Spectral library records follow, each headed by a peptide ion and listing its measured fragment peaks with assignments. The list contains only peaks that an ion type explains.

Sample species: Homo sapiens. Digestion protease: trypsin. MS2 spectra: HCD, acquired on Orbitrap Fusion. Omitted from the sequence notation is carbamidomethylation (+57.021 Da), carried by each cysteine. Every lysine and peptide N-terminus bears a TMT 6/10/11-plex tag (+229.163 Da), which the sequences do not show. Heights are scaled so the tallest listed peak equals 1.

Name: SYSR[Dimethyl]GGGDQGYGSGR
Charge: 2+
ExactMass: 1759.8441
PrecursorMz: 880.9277
# peak_mz  rel_int  Ion
724.335  1.000  y7
872.419  0.677  precursor-17^2
1037.518  0.607  b8
230.169  0.383  intact tag
175.118  0.335  y1
317.201  0.270  b1
519.261  0.244  b8^2
871.934  0.201  precursor-18^2
707.312  0.195  y7-17
158.092  0.188  y1-17
1010.433  0.187  y11
136.075  0.167  imm(Y)
706.333  0.156  y7-18
480.264  0.129  b2
1586.718  0.110  b14
721.839  0.098  b12^2
567.296  0.090  b3
596.278  0.084  y6
1177.540  0.084  y12-17
359.165  0.079  y4-17
215.113  0.079  y2-17
611.807  0.079  b10^2
376.195  0.075  y4
793.864  0.073  b14^2
693.331  0.070  b11^2
452.269  0.068  a2
302.145  0.065  y3-17
289.205  0.061  a1
232.142  0.058  y2
//
Match confidence: strong